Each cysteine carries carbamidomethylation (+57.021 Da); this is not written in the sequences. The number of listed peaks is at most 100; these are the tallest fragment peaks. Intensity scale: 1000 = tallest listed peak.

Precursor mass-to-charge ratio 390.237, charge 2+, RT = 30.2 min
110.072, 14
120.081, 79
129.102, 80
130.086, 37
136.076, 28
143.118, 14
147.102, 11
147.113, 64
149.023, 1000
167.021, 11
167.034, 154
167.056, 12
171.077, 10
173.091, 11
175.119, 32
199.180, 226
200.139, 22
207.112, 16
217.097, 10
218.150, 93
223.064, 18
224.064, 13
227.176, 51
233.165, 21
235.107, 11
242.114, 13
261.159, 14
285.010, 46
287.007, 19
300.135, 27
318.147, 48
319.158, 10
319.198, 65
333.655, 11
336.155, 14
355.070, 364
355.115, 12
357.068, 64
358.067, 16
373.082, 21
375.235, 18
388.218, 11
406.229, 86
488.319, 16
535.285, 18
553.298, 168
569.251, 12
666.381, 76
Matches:
- ILFSTAK (confident, 99%)
Modified residues: none
Molecular formula: C37H62N8O10
Calculated monoisotopic mass: 778.4589 Da
Share of listed intensity explained: 36%
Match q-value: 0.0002
Observed mass: 778.459 Da
Stretches of unproven order: none
Assignments: y1 +K 147.113 | y2 +A 218.150 | y3 +T 319.198 | y4 +S 406.229 | y5 +F 553.298 | y6 +L 666.381 | b2 +IL 227.176 | y1-H2O 129.102 | y1-NH3 130.086 | y2-H2O 200.139 | y4-H2O 388.218 | y5-H2O 535.285 | a2 199.180 | int. FST-H2O 318.147 | int. FST 336.155 | Imm-F 120.081

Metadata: Sampled organism(s): Chlamydomonas reinhardtii. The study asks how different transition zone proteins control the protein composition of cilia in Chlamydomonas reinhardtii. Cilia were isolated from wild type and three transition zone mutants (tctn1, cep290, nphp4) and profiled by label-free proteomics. Cilia isolated by pH shock deciliation and sucrose gradient; RIPA lysis, acetone precipitation, reduction/alkylation, trypsin digestion in SDC; nano-LC C18 (EASY-nLC1200) on Q Exactive HF-X, DDA top 20 HCD; label-free quantification. Experimental condition: strain: 21gr (CC-1690, mt+); genotype: wild type; material: cilia. The protease here was trypsin. Which fragmentation method? HCD.